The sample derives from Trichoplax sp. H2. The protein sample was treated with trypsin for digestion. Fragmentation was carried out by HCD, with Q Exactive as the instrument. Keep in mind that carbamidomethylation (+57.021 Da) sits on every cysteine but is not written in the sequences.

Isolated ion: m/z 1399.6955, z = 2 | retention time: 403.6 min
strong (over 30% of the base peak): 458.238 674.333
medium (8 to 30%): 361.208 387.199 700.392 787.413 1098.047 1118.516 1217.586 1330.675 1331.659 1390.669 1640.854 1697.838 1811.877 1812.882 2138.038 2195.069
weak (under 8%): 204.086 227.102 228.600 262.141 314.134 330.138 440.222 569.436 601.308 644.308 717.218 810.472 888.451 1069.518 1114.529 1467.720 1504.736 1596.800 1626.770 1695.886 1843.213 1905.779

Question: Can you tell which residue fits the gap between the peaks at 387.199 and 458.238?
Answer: The spacing of 71.039 matches alanine (A), whose residue mass is 71.037.

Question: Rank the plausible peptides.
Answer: SIWAFGPEVNGPNVLVDDTLPSEVDK 99%

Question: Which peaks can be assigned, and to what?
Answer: 227.102 PE internal, 262.141 y2, 314.134 PSE internal, 361.208 y3, 387.199 b3, 440.222 b4-H2O, 458.238 b4, 644.308 b6-H2O, 674.333 y6, 787.413 y7, 888.451 y8, 1118.516 y10, 1217.586 y11, 1330.675 y12, 1390.669 p-H2O^2, 1640.854 y15, 1697.838 y16, 1811.877 y17

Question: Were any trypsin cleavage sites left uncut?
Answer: The peptide contains none.

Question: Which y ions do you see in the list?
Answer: y2, y3, y6, y7, y8, y10, y11, y12, y15, y16 and y17.

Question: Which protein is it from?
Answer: Tr-type G domain-containing protein (TRIADDRAFT_22861, B3RQS2, Trichoplax adhaerens), residues 732 to 757.